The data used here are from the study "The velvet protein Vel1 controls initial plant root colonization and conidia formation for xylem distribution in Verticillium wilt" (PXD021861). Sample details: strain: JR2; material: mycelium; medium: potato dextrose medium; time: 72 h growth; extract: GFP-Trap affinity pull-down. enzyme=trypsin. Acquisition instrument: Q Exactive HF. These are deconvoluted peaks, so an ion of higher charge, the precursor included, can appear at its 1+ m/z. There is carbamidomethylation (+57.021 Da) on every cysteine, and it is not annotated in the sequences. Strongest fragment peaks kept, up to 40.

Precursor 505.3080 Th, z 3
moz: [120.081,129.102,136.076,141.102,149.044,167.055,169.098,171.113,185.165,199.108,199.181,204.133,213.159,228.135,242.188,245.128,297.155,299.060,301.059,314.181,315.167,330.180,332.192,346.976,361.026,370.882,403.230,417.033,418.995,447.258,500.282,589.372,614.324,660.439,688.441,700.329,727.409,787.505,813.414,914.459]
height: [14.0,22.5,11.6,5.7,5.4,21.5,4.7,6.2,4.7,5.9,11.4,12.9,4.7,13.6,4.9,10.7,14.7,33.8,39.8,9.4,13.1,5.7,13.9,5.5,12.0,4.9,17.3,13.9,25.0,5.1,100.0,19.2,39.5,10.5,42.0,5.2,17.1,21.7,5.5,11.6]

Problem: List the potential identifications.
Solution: LKFSIVVLNPAQGK (confidence 0.99)

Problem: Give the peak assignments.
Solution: immonium F 120.081 | y1-H2O+ 129.102 | internal PA-CO 141.102 | internal PA 169.098 | internal IV-CO 185.165 | y2+ 204.133 | internal IV 213.159 | internal LN 228.135 | b2+ 242.188 | internal PAQ 297.155 | y3-H2O+ 314.181 | y3-NH3+ 315.167 | y3+ 332.192 | y4+ 403.230 | internal FSIV 447.258 | y5+ 500.282 | b5+ 589.372 | y6+ 614.324 | a6+ 660.439 | b6+ 688.441 | y7+ 727.409 | b7+ 787.505

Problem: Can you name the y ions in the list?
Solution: y2, y3, y4, y5, y6 and y7.

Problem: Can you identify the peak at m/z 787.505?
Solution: For m/z 787.505, the assignment is b7+: the first 7 residues (LKFSIVV), charge 1+.

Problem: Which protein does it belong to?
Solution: Velvet domain-containing protein (BJF96_g8878, A0AA45AHQ6), residues 343 to 356; it is shared, with other genes numbering 1.